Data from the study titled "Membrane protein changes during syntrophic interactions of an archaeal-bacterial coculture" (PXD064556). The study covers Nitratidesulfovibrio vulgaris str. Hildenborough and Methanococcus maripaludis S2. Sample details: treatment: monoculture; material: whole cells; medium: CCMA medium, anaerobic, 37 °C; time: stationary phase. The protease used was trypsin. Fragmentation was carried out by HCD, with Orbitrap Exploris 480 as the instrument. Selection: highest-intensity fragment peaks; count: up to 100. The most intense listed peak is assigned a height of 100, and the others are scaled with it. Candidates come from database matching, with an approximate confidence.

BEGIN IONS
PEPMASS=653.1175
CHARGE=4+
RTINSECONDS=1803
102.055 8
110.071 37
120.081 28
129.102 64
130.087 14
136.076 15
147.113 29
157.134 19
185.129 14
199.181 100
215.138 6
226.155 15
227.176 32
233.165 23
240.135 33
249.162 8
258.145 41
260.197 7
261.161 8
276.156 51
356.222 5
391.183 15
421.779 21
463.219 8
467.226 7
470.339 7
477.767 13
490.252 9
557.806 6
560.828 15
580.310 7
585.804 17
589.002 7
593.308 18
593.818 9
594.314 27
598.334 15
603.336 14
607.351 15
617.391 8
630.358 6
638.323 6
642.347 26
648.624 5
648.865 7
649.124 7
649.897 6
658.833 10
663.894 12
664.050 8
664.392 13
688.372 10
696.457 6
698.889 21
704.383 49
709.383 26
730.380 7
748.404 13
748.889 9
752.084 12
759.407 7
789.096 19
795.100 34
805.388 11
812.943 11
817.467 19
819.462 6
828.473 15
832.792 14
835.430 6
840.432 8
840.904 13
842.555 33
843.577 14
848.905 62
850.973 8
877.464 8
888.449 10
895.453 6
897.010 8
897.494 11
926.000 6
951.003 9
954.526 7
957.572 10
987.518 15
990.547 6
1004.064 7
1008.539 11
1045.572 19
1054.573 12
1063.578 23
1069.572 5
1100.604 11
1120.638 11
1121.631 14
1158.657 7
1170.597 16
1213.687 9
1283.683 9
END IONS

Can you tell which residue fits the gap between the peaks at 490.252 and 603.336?
Observed 113.084, residue mass 113.084, matched to leucine or isoleucine (L/I).

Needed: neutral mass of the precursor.
2608.441 Da, where the mass equals 4 times (m/z − 1.00728).

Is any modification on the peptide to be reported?
No modification to report.

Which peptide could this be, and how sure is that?
LIEKPKFEEVIITDHITLVDEK
Probability: 99%

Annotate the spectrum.
  102.055 imm E
  110.071 imm H
  120.081 imm F
  129.102 y1-H2O+
  130.087 y1-NH3+
  147.113 y1+
  199.181 a2+
  215.138 internal IT
  226.155 internal KP
  227.176 b2+
  258.145 y2-H2O+
  276.156 y2+
  356.222 b3+
  391.183 y3+
  467.226 internal ITDH
  477.767 y8++
  490.252 y4+
  557.806 b9++
  585.804 y10++
  598.334 b15+++
  603.336 y5+
  607.351 b10++
  642.347 y11++
  648.624 p-H2O++++
  648.865 p-NH3++++
  663.894 b11++
  664.392 b11++ isotope
  698.889 y12++
  704.383 y6+
  709.383 y18+++
  730.380 internal PKFEEV
  752.084 y19+++
  795.100 y20+++
  812.943 y14++
  817.467 y7+
  819.462 b14-H2O++
  828.473 b14++
  832.792 y21+++
  877.464 y15++
  951.003 y16++
  954.526 y8+
  1004.064 b17++
  1054.573 y18-H2O++
  1063.578 y18++
  1158.657 b20-H2O++
  1170.597 y10+
  1213.687 b10+
  1283.683 y11+

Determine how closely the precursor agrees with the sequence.
A theoretical m/z of 653.1164 puts the error at +1.7 ppm.